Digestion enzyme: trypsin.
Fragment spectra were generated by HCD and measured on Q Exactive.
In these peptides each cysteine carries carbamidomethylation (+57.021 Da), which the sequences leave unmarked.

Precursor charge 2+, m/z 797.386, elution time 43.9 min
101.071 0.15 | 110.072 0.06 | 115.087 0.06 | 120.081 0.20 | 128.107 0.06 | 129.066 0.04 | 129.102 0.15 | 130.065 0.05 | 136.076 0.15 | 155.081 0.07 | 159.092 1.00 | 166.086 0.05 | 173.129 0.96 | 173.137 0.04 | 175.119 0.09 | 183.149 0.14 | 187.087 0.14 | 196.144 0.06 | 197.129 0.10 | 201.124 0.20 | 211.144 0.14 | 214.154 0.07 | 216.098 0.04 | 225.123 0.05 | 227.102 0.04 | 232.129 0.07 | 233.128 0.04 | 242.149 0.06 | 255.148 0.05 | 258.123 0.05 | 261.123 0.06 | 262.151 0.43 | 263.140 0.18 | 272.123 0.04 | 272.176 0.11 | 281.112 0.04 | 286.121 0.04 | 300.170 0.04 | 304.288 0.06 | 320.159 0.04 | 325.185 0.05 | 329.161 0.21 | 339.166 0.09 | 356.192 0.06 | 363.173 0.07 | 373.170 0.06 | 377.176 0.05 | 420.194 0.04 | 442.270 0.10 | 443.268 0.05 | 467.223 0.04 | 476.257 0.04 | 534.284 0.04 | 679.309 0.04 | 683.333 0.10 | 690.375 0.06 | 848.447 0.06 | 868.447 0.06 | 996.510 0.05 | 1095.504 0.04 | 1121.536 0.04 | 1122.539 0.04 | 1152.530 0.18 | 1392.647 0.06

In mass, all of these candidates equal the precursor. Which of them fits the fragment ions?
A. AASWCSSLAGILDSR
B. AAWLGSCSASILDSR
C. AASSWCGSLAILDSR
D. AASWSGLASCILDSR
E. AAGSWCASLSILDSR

It's B: AAWLGSCSASILDSR. Totals of matched b and y ions: 3 for A, 8 for B, 3 for C, 3 for D and 4 for E.

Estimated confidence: secure, 99%
Fragment matches:
115.087 → a2
159.092 → Imm-W
175.119 → y1
262.151 → y2
329.161 → b3
377.176 → y3
690.375 → y6
848.447 → y8
1095.504 → y10
1152.530 → y11